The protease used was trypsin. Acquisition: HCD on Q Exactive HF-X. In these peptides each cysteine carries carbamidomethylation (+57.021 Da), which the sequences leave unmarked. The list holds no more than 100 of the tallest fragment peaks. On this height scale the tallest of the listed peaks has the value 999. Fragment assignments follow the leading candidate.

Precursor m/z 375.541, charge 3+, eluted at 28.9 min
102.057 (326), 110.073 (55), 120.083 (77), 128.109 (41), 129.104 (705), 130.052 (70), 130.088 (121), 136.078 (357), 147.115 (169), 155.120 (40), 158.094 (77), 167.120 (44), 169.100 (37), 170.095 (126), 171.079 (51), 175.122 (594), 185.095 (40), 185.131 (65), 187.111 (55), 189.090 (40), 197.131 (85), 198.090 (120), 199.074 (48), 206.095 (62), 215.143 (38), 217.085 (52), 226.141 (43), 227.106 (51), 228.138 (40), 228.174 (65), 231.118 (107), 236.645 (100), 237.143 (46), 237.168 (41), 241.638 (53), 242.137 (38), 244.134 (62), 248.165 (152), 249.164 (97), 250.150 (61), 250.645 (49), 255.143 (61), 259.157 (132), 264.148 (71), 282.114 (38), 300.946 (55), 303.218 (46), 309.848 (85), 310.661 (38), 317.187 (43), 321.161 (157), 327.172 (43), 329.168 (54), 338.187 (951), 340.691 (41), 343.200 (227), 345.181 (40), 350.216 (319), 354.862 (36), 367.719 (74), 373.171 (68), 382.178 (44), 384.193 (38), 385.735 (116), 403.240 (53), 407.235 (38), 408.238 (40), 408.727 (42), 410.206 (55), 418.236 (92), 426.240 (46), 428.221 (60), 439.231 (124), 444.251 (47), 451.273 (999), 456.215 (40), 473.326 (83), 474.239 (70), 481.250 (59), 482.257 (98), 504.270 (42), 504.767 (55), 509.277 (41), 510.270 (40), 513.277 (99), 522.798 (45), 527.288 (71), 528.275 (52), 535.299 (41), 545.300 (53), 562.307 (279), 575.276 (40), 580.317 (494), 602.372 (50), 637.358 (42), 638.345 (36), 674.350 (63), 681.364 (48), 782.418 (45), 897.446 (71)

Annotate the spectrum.
451.273 (y3+), 338.187 (y2+), 175.122 (y1+), 580.317 (y4+), 136.078 (Imm-Y), 102.057 (Imm-E), 562.307 (y4-H2O+), 343.200 (b3+), 321.161 (y2-NH3+), 513.277 (y8++), 158.094 (y1-NH3+), 527.288 (b5-H2O+), 264.148 (b5-H2O++), 897.446 (y7+), 228.174 (b2+), 674.350 (b6+), 244.134 (internal-KD), 545.300 (b5+), 528.275 (b5-NH3+), 217.085 (internal-DT), 199.074 (internal-DT-H2O), 681.364 (y5+), 444.251 (b4+), 426.240 (b4-H2O+), 782.418 (y6+), 327.172 (internal-KDT-H2O), 226.141 (y3++), 504.270 (y8-H2O++), 189.090 (internal-DT-CO), 345.181 (internal-KDT)

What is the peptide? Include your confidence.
{"VKDTTELYR": "secure, 99%"}

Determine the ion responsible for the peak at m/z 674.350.
Ion: b6+. m/z: 674.350. Corresponds to the first 6 residues (VKDTTE), charge 1+.

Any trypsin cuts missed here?
1, C-terminal to K2.

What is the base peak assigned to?
m/z 451.273 is identified as y3+, representing the last 3 residues (LYR), charge 1+.

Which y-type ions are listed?
y1, y2, y3, y4, y5, y6, y7 and y8.